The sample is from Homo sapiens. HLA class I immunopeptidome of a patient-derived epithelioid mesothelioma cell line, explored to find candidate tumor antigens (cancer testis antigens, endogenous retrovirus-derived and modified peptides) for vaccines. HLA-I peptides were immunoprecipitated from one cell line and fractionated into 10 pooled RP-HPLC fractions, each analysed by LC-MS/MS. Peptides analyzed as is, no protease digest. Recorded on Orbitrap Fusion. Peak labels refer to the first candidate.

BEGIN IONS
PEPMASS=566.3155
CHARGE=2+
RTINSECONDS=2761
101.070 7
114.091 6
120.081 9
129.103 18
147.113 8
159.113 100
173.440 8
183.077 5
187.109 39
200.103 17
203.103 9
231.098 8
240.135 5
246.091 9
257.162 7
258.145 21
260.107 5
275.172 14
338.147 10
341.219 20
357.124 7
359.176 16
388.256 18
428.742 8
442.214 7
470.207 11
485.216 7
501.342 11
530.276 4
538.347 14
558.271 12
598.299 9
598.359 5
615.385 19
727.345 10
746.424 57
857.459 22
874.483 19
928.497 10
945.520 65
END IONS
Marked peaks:
147.11  y1+
275.17  y2+
388.26  y3+
501.34  y4+
615.39  y5+
746.42  y6+
874.48  y7+
945.52  y8+
187.11  b2+
258.15  b3+
857.46  b8+
129.10  y1-H2O+
257.16  y2-H2O+
598.36  y5-NH3+
928.50  y8-NH3+
240.14  b3-H2O+
727.35  b7-NH3+
159.11  a2+
200.10  internal AQ
246.09  internal MN
260.11  internal QM
341.22  internal NLL
359.18  internal MNL
101.07  Q immonium
Shortlist:
- SVAQMNLLQK - confident
Molecular formula: C48H86N14O15S | Precursor mass error: +4.1 ppm | Explained intensity: 79% | Bonds covered: 8 of 9 | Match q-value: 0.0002 | Protein match: Rho GTPase-activating protein 7 (DLC1, Q96QB1) | Protein positions: 1024-1033 | Taxon: Homo sapiens | Neutral mass: 1130.616 Da | Stretches of unproven order: S1-V2